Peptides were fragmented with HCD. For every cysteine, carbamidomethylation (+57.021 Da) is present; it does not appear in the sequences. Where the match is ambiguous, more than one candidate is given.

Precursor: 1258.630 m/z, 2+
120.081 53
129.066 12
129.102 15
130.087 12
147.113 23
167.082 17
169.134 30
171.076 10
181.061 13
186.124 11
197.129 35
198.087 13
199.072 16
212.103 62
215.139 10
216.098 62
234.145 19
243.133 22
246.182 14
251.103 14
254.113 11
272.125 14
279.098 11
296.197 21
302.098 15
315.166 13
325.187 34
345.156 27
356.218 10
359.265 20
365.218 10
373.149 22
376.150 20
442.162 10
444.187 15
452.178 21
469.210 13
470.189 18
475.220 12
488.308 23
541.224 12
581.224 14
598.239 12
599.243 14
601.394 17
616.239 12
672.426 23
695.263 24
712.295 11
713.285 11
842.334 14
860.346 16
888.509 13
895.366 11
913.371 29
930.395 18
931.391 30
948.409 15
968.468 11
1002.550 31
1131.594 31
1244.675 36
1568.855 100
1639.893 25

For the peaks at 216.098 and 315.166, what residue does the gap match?
The peaks are 99.068 apart, matching valine (V) with residue mass 99.068.

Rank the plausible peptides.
{"TNVGDEGGFAPNILENSEALELVK": "99%"}

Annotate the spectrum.
147.113 -> y1 | 246.182 -> y2 | 359.265 -> y3 | 488.308 -> y4 | 601.394 -> y5 | 672.426 -> y6 | 888.509 -> y8 | 1002.550 -> y9 | 1131.594 -> y10 | 1244.675 -> y11 | 1568.855 -> y14 | 1639.893 -> y15 | 216.098 -> b2 | 315.166 -> b3 | 948.409 -> b10 | 129.102 -> y1-H2O | 130.087 -> y1-NH3 | 198.087 -> b2-H2O | 199.072 -> b2-NH3 | 469.210 -> b5-H2O | 470.189 -> b5-NH3 | 712.295 -> b8-H2O | 860.346 -> b9-NH3 | 930.395 -> b10-H2O | 212.103 -> internal-PN | 215.139 -> internal-LE-CO | 243.133 -> internal-LE | 272.125 -> internal-VGD | 302.098 -> internal-GDE | 325.187 -> internal-PNI | 356.218 -> internal-ILE | 120.081 -> Imm-F

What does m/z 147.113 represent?
It is y1 at m/z 147.113: the last residue (K), charge 1+.

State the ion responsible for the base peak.
For m/z 1568.855, the assignment is y14: the last 14 residues (PNILENSEALELVK), charge 1+.

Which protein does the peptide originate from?
Gamma-enolase (ENO2, P09104), residues 205 to 228.